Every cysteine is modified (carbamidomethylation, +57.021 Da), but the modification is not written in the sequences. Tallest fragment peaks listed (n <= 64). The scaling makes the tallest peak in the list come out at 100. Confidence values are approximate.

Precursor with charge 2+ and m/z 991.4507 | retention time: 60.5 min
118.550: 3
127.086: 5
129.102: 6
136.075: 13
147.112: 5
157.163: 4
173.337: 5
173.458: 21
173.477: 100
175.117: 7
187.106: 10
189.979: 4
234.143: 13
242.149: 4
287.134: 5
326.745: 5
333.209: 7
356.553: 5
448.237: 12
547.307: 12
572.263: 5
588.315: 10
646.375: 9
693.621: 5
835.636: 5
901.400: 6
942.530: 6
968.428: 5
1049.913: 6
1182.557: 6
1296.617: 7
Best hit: YNSGTYNNQYMVVDVSK - fairly high, 90%
Modifications: none
Monoisotopic mass: 1980.8887 Da
Error: -1.0 ppm
Bonds covered: 7 of 16
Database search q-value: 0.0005
Peak annotations:
| m/z | ion |
|---|---|
| 129.102 | y1-18 |
| 136.075 | imm(Y) |
| 147.112 | y1 |
| 234.143 | y2 |
| 333.209 | y3 |
| 448.237 | y4 |
| 547.307 | y5 |
| 646.375 | y6 |
| 901.400 | y16-17(2+) |
| 1296.617 | y11 |

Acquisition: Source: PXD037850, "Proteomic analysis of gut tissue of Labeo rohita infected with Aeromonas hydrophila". The sample derives from Labeo rohita. Experimental condition: material: intestine tissue; treatment: vehicle (PBS injection); time: 48 hours post infection. Proteins were cut into peptides with trypsin. Fragmentation by HCD; spectra measured on Orbitrap Fusion.